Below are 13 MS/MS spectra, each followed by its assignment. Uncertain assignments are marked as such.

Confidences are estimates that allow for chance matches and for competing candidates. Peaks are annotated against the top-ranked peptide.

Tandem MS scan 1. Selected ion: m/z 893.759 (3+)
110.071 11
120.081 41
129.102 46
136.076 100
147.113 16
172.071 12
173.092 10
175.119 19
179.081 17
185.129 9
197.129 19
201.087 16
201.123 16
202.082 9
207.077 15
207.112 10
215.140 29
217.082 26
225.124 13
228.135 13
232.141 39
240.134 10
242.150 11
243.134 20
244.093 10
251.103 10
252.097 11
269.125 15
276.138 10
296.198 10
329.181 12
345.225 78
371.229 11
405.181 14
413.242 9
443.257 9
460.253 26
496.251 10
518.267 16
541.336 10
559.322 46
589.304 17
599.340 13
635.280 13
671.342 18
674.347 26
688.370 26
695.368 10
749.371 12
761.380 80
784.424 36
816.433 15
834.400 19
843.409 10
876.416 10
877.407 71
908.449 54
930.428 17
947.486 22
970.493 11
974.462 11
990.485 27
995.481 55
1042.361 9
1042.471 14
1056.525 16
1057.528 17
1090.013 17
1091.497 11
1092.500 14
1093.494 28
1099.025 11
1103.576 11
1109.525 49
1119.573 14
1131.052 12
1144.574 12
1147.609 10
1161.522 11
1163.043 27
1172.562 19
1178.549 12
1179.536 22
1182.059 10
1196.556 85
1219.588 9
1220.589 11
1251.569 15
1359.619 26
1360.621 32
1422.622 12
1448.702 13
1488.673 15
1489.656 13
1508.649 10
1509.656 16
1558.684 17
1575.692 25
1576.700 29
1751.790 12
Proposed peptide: unknown

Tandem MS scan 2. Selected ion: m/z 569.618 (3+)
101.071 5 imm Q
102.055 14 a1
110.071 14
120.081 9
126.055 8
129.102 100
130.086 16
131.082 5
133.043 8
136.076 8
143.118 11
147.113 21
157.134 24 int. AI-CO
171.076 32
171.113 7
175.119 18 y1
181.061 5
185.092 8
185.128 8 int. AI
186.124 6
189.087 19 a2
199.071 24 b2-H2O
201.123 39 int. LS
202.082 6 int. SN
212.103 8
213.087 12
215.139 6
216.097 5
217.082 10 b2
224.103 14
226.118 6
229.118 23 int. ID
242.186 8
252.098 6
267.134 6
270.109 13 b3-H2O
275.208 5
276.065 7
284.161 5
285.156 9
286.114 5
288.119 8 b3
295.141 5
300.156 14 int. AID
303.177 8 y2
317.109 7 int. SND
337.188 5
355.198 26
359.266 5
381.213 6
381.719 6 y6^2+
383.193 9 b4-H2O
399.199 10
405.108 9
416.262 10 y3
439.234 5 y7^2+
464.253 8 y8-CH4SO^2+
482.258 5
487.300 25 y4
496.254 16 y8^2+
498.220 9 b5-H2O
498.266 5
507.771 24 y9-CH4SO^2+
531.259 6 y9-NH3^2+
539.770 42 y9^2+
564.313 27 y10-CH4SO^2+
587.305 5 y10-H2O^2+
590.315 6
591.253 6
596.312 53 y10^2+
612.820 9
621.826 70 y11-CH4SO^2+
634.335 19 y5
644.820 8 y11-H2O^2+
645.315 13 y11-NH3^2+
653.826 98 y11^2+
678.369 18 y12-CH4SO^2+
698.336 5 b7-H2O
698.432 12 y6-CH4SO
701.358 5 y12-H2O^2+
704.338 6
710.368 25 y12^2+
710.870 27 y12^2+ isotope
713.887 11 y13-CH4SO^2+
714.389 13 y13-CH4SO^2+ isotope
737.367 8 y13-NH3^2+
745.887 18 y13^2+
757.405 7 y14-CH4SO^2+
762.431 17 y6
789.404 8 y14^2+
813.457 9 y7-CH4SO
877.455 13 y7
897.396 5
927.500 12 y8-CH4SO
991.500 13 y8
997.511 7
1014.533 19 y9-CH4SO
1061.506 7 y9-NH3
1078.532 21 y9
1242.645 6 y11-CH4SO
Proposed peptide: ESAIDLSNDKM[Oxidation]ALQR (prob. 0.99)

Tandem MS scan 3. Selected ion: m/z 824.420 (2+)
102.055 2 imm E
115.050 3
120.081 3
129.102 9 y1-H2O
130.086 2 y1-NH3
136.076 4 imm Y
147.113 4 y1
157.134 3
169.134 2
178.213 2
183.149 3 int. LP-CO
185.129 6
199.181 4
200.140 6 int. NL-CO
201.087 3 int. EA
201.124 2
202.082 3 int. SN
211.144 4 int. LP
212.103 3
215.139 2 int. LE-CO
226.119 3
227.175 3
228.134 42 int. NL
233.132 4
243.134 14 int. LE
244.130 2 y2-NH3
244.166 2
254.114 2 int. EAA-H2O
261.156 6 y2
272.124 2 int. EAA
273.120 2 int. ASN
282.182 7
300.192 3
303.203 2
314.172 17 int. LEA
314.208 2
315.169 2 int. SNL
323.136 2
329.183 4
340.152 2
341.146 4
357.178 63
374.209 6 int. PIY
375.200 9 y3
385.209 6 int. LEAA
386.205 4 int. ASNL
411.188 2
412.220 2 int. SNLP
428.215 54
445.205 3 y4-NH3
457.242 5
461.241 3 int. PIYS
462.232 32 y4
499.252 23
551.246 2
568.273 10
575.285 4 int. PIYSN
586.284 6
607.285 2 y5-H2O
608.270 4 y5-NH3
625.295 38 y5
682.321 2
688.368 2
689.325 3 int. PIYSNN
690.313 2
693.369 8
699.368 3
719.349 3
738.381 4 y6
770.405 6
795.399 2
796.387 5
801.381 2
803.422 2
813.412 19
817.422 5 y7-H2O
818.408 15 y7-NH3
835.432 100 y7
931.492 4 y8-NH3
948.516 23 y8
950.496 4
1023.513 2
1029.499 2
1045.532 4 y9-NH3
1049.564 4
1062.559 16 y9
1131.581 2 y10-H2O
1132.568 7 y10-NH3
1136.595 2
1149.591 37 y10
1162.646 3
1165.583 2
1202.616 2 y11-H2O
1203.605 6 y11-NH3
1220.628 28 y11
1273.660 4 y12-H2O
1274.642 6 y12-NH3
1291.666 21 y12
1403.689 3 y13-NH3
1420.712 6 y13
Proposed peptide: [Acetyl]-ALEAASNLPIYSNNK isolated at M+1 (prob. 0.90)

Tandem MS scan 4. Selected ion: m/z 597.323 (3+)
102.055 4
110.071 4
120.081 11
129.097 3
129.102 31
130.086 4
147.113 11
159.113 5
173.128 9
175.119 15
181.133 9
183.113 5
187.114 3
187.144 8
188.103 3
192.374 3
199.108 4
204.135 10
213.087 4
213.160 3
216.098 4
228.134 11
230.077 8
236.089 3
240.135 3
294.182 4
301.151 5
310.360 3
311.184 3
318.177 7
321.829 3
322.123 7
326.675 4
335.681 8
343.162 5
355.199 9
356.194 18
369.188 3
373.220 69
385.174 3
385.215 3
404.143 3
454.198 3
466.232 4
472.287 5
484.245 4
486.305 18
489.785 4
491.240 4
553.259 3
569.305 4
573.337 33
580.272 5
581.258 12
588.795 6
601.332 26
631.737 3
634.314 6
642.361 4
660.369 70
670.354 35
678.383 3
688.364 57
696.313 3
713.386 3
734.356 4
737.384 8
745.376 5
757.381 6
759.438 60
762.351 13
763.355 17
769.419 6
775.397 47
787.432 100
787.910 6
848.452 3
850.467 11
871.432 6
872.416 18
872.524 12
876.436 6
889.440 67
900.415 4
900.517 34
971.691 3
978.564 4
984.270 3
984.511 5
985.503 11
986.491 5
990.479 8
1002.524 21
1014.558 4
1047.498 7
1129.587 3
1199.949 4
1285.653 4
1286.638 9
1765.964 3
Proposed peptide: unidentified

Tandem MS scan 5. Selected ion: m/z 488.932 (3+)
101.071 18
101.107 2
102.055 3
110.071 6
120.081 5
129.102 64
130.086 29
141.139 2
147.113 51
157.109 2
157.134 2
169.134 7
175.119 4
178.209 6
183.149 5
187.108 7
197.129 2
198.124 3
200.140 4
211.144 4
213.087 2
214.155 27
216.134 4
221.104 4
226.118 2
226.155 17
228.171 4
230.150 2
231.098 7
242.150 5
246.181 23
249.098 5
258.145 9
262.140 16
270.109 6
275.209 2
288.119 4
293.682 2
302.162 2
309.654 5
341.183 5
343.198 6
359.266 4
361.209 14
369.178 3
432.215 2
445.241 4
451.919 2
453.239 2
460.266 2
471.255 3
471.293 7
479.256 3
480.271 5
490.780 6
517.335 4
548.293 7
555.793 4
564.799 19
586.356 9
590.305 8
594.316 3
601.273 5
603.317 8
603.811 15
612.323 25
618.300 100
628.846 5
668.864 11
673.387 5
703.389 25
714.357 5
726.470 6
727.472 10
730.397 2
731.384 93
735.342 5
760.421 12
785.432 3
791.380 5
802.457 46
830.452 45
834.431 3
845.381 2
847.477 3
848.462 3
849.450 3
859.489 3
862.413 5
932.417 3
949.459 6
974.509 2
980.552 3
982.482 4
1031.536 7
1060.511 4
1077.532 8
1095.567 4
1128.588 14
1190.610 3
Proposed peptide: unidentified

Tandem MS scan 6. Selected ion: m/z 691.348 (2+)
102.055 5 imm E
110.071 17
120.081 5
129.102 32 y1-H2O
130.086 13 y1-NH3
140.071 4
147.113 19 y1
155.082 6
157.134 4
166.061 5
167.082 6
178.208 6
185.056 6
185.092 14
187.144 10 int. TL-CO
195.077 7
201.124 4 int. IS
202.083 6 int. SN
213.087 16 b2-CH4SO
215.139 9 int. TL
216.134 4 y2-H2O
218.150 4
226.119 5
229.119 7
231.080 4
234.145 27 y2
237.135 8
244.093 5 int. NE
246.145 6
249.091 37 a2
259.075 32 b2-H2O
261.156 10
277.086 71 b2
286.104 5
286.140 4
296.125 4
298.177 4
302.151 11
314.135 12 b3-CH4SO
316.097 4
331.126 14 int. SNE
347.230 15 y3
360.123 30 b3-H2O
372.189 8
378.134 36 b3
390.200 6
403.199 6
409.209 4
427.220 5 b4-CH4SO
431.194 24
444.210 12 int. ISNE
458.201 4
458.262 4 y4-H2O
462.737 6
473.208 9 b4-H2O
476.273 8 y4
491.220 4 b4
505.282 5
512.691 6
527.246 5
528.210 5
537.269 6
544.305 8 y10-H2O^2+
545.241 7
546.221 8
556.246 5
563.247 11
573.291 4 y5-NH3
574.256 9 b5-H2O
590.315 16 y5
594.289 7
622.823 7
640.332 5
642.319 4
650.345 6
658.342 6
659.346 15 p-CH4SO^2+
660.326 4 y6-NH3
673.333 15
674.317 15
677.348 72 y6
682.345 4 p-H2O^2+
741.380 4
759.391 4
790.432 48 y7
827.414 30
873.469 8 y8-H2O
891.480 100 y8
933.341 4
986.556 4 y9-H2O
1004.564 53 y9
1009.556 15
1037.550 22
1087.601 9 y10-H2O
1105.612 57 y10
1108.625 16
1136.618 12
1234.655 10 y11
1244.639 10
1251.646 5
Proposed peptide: M[Oxidation]ETLTISNELSK (prob. 0.99)

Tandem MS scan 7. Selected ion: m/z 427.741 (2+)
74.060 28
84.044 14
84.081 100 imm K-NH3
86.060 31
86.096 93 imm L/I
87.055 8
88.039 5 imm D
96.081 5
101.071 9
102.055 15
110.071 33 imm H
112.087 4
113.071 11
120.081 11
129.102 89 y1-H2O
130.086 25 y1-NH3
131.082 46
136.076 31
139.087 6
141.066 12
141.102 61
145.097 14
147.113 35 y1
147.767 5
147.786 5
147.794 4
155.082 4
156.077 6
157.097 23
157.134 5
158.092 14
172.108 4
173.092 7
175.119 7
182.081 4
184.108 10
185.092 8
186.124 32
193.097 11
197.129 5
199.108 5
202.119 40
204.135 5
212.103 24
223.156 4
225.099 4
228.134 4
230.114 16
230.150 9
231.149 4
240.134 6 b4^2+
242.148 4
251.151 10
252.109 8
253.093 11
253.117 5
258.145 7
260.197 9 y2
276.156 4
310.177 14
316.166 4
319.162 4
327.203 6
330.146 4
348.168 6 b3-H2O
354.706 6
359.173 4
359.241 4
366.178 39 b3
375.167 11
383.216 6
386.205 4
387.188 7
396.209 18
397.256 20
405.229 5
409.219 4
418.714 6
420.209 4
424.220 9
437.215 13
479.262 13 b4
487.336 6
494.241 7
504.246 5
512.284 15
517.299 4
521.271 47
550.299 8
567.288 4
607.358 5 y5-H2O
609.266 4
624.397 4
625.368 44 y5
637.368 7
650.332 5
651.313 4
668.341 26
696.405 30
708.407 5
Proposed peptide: IN[Deamidated]HLDLK isolated at M+1 (prob. 0.90)

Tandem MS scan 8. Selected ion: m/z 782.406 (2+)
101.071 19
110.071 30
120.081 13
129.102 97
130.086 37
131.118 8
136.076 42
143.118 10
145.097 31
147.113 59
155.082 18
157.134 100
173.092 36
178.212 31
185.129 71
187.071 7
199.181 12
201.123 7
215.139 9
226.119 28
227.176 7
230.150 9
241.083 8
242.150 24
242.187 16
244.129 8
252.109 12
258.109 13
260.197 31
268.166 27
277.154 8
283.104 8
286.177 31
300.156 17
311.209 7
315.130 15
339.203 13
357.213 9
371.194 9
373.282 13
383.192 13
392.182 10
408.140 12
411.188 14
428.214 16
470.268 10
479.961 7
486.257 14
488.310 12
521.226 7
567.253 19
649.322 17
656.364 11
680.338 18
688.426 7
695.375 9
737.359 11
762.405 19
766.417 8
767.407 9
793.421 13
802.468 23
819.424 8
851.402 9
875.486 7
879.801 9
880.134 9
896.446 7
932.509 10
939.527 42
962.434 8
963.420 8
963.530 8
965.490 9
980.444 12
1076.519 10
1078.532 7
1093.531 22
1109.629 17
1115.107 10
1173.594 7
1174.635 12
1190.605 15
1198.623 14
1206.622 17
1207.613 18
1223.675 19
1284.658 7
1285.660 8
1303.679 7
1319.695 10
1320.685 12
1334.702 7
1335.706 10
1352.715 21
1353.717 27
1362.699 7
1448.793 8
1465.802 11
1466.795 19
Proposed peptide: no confident match

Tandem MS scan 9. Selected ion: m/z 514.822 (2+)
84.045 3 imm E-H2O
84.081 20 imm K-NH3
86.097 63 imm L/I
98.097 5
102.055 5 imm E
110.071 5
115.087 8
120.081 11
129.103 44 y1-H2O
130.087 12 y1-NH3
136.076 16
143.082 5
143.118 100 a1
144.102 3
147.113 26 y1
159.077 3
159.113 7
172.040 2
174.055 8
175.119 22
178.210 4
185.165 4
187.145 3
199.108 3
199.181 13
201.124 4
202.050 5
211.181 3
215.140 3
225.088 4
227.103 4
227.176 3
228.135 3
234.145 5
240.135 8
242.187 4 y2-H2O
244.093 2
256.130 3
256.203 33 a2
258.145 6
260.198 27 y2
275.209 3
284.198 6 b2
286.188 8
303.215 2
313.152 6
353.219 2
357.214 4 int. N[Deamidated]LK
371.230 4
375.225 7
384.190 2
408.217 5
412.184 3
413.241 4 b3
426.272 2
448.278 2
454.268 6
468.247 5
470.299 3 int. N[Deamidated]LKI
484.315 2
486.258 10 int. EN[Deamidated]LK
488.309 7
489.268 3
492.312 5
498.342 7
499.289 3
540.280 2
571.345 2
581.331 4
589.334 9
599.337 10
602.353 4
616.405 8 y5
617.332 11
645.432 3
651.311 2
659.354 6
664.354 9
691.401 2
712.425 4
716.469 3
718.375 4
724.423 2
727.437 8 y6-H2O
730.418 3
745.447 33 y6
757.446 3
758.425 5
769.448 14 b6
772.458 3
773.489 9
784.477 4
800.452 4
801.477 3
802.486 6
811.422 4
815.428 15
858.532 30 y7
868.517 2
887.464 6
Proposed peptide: [Acetyl]-KLEN[Deamidated]LKIK (prob. 0.99)

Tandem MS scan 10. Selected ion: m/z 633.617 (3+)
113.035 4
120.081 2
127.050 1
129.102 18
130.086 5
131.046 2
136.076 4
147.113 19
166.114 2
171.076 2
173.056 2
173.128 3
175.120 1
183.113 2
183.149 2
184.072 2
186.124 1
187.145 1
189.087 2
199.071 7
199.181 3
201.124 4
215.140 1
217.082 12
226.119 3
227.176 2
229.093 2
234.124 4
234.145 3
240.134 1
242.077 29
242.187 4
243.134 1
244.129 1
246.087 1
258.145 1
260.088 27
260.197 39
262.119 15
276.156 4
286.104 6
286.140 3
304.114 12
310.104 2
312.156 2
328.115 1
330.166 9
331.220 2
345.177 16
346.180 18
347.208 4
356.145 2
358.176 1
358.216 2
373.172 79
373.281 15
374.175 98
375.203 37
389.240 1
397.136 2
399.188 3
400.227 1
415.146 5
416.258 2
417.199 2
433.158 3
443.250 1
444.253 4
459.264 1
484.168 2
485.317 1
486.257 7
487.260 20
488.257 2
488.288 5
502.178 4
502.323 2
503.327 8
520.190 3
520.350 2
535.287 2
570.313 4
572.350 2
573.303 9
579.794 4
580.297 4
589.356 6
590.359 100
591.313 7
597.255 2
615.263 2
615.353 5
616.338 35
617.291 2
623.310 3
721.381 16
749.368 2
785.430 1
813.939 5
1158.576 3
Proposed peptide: no confident match

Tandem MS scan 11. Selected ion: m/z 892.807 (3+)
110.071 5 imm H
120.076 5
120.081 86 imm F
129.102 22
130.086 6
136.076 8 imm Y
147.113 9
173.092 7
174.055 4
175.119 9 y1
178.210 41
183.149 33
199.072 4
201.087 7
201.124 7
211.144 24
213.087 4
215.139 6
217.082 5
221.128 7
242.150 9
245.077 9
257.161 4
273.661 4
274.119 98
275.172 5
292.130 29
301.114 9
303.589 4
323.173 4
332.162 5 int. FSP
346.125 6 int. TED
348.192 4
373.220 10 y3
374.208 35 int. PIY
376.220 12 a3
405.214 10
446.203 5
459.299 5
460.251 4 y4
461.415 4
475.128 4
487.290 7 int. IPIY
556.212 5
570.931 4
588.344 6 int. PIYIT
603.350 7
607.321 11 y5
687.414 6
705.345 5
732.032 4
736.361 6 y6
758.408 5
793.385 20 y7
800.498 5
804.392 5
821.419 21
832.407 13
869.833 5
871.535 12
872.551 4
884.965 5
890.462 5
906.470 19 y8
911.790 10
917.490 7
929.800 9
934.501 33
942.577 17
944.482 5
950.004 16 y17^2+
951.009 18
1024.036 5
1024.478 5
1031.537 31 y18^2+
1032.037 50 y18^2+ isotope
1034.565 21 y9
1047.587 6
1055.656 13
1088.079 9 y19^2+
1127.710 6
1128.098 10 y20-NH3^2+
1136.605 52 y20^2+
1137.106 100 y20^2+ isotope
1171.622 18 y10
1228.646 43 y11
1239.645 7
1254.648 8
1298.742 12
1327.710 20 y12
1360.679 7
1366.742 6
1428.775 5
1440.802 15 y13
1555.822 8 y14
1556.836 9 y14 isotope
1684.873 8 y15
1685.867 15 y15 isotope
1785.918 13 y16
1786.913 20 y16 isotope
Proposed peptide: [Acetyl]-TFIPIYITEDLVGHKLGEFSPTR isolated at M+1 (prob. 0.99)

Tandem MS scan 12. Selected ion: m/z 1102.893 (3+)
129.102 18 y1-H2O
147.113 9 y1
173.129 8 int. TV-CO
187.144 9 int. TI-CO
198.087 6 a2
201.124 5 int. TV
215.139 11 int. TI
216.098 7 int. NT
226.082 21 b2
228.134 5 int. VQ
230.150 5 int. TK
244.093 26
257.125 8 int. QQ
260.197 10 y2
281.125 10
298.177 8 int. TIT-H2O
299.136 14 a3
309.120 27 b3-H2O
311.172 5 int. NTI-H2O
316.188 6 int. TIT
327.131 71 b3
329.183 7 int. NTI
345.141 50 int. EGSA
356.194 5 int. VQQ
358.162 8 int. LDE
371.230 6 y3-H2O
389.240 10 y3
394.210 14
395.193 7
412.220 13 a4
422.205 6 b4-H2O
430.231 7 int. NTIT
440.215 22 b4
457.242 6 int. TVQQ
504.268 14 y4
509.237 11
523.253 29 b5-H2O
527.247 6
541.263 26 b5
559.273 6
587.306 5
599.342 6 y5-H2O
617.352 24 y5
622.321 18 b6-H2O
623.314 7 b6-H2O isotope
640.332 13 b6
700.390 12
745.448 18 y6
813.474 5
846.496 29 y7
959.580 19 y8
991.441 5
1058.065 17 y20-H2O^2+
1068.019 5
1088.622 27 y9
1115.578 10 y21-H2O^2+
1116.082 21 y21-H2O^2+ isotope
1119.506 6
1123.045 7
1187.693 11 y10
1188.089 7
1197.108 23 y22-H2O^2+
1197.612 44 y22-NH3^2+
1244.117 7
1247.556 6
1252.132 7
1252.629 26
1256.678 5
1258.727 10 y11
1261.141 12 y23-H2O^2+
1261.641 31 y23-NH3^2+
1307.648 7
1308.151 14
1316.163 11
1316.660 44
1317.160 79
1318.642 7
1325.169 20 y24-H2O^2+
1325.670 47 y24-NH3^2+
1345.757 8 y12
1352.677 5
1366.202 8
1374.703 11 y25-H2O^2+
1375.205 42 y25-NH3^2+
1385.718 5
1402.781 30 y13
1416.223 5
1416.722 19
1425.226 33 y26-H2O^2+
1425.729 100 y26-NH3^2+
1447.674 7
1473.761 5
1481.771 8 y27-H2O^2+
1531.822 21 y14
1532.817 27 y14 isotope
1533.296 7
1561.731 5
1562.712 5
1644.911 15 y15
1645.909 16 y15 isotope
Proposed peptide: [Glu->pyro-Glu]-ENTITVQQYDSN[Deamidated]GTKLEGSAVEITKLDEIK (prob. 0.90); or [Glu->pyro-Glu]-ENTITVQQYDSNGTKLEGSAVEITKLDEIK isolated at M+1 (prob. 0.05)

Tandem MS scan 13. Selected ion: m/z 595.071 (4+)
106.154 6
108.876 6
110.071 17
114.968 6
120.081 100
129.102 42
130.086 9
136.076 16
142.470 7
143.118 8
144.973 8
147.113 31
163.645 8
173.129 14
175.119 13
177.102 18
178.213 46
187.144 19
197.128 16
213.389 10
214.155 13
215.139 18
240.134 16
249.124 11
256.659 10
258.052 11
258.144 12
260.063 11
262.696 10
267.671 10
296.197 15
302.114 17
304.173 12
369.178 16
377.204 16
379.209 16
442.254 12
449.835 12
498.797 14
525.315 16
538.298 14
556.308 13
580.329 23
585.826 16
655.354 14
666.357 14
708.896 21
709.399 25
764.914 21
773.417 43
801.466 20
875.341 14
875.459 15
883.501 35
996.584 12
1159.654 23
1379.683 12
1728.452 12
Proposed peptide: unidentified

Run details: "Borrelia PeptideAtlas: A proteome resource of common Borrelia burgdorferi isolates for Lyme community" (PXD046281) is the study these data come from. The sample was prepared from Borreliella burgdorferi. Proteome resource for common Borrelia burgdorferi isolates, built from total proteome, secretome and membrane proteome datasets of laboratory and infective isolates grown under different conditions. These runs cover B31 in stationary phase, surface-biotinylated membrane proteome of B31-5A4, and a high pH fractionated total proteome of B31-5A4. Cultured spirochetes; membrane proteins enriched by surface biotinylation, total proteome fractionated by high pH reversed-phase chromatography; tryptic digests analysed by LC-MS/MS (Q Exactive and other instruments).